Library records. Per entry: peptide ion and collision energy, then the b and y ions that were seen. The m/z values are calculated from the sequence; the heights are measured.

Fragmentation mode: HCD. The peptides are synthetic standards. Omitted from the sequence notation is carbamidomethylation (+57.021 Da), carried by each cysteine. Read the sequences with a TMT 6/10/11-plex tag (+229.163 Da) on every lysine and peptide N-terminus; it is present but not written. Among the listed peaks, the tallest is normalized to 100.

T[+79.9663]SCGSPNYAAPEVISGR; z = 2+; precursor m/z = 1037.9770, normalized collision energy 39
[175.119,77] (y1)
[232.140,37] (y2)
[319.172,54] (y3)
[411.184,34] (b1)
[432.257,37] (y4)
[498.216,8] (b2)
[531.325,78] (y5)
[757.420,100] (y7)
[828.457,49] (y8)
[899.495,42] (y9)
[1062.558,19] (y10)
[1273.654,27] (y12)

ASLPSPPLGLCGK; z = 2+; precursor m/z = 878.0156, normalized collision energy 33
[301.207,27] (b1)
[376.276,8] (y1)
[388.239,74] (b2)
[433.297,14] (y2)
[487.289,2] (y7++)
[501.323,100] (b3)
[535.815,38] (y8++)
[579.331,1] (y9++)
[593.328,16] (y3)
[598.376,5] (b4)
[627.858,4] (y10++)
[684.400,2] (y11++)
[685.408,28] (b5)
[706.412,5] (y4)
[763.433,13] (y5)
[876.517,2] (y6)
[879.514,2] (b7)
[973.570,8] (y7)
[992.598,2] (b8)
[1049.619,2] (b9)
[1070.623,31] (y8)
[1157.655,4] (y9)
[1162.703,2] (b10)
[1254.708,25] (y10)
[1367.792,2] (y11)
[1454.824,2] (y12)

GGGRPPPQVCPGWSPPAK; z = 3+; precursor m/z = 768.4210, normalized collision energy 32
[272.686,8] (y3++)
[321.213,45] (y4++)
[364.729,3] (y5++)
[376.276,18] (y1)
[424.751,2] (b7++)
[447.313,4] (y2)
[488.780,7] (b8++)
[534.806,12] (y8++)
[538.314,9] (b9++)
[544.366,32] (y3)
[557.336,13] (b4)
[614.821,5] (y9++)
[618.329,45] (b10++)
[641.418,100] (y4)
[666.856,3] (b11++)
[695.367,42] (b12++)
[728.450,40] (y5)
[788.406,43] (b13++)
[825.437,4] (y13++)
[831.922,58] (b14++)
[873.964,8] (y14++)
[914.530,5] (y6)
[964.494,3] (b17++)
[971.551,5] (y7)
[1009.036,3] (y17++)
[1068.604,16] (y8)
[1235.652,6] (b10)
[1662.837,3] (b14)